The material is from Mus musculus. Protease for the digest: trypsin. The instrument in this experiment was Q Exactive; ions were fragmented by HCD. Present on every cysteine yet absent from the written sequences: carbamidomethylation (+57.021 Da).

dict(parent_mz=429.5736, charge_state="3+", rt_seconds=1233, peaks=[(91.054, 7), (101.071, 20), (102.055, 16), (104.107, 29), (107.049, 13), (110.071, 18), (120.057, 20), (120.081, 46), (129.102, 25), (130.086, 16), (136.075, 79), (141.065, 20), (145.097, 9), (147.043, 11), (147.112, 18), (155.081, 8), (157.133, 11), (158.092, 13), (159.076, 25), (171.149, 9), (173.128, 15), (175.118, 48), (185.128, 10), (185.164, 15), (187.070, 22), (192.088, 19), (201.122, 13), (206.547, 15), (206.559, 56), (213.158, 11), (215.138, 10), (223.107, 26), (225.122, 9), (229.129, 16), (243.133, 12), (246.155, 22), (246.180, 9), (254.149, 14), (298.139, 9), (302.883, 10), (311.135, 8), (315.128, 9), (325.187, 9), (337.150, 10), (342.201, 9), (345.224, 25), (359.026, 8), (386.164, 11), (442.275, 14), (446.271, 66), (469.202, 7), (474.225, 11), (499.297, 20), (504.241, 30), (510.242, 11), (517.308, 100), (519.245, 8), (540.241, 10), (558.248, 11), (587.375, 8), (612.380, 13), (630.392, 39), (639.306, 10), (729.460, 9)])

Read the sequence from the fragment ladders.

With a charge of 3+, the precursor at m/z 429.5736 amounts to 1285.699 Da as a neutral molecule.

y-ion ladder, read starting at the C-terminus, from H2O plus a proton (19.018):
y1 175.118: +156.100 = R
y2 246.155: +71.037 = A
y3 345.224: +99.069 = V
y4 446.271: +101.047 = T
y5 517.308: +71.037 = A
y6 630.392: +113.084 = L/I
y7 729.460: +99.068 = V
Remaining mass between the last y ion and MH+: 557.25 = a gap, left open

b ladder from the N-terminus, baseline proton = 1.007:
b? 187.070: +186.063 = a gap (could be W, or A + D, or E + G, in either order)
b? 315.128: +128.058 = Q
b? 386.164: +71.036 = A
b? 558.248: +172.084 = a gap (could be A + T, in either order)

These singly charged ions give only part of the sequence: (186.063 Da)QA(172.084 Da)VLATVAR. Mass does not tell L from I, so L stands for either.

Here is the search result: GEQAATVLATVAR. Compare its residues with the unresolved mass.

186.063 Da is GE, whose residues add up to 186.064.
172.084 Da is AT, whose residues add up to 172.085.
Peptide mass: 1285.699 Da (calculated).

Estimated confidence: 99%
Peak identities: imm Q (101.071) | imm E (102.055) | y1-NH3 (158.092) | a2 (159.076) | y1 (175.118) | b2 (187.070) | y2-NH3 (229.129) | y2 (246.155) | b3 (315.128) | y3 (345.224) | b4 (386.164) | y9-H2O++ (442.275) | y4 (446.271) | y5-H2O (499.297) | y5 (517.308) | b6-H2O (540.241) | b6 (558.248) | y6-H2O (612.380) | y6 (630.392) | b7-H2O (639.306) | y7 (729.460)